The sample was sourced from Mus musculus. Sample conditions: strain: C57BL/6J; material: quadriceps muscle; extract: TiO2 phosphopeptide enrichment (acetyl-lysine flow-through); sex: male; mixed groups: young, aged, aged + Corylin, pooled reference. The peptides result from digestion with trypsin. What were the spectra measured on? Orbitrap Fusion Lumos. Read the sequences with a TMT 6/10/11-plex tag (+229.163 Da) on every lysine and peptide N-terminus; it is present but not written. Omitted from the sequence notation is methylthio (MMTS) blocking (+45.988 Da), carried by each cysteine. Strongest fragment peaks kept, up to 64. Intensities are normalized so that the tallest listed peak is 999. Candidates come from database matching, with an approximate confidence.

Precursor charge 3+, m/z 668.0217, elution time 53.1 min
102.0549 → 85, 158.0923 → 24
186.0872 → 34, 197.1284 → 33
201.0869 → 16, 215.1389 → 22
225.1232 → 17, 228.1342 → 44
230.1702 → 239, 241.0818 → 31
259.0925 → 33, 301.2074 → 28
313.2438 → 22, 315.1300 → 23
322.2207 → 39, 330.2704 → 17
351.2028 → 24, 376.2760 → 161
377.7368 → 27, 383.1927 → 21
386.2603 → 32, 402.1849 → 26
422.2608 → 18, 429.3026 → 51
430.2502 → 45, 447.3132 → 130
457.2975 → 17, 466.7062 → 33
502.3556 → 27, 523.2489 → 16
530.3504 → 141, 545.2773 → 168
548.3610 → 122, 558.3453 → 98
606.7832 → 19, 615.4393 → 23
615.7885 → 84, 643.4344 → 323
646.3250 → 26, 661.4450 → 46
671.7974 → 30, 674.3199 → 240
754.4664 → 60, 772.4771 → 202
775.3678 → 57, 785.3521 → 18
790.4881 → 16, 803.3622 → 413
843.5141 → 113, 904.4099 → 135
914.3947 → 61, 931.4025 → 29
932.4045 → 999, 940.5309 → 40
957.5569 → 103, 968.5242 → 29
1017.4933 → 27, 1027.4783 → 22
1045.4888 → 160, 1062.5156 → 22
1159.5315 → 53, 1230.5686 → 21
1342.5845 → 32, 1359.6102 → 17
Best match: AEDEEEINAELT(-h2o)AK
Assignment confidence: 0.80
Peak identities:
| m/z | ion |
|---|---|
| 376.2760 | y1 |
| 447.3132 | y2 |
| 530.3504 | y3 |
| 643.4344 | y4 |
| 322.2207 | y4 2+ |
| 772.4771 | y5 |
| 843.5141 | y6 |
| 422.2608 | y6 2+ |
| 957.5569 | y7 |
| 301.2074 | b1 |
| 430.2502 | b2 |
| 545.2773 | b3 |
| 674.3199 | b4 |
| 803.3622 | b5 |
| 932.4045 | b6 |
| 1045.4888 | b7 |
| 1159.5315 | b8 |
| 1230.5686 | b9 |
| 1359.6102 | b10 |
| 429.3026 | y2-H2O |
| 754.4664 | y5-H2O |
| 377.7368 | y5-H2O 2+ |
| 940.5309 | y7-NH3 |
| 785.3521 | b5-H2O |
| 914.3947 | b6-H2O |
| 1027.4783 | b7-H2O |
| 1342.5845 | b10-NH3 |
| 646.3250 | a4 |
| 775.3678 | a5 |
| 904.4099 | a6 |
| 1017.4933 | a7 |
| 158.0923 | int(NA-CO) |
| 186.0872 | int(NA) |
| 197.1284 | int(LT(-h2o)) |
| 201.0869 | int(AE) |
| 228.1342 | int(IN) |
| 241.0818 | int(EE-H2O) |
| 259.0925 | int(EE) |
| 315.1300 | int(NAE) |
| 102.0549 | E immonium |
| 230.1702 | tag ion |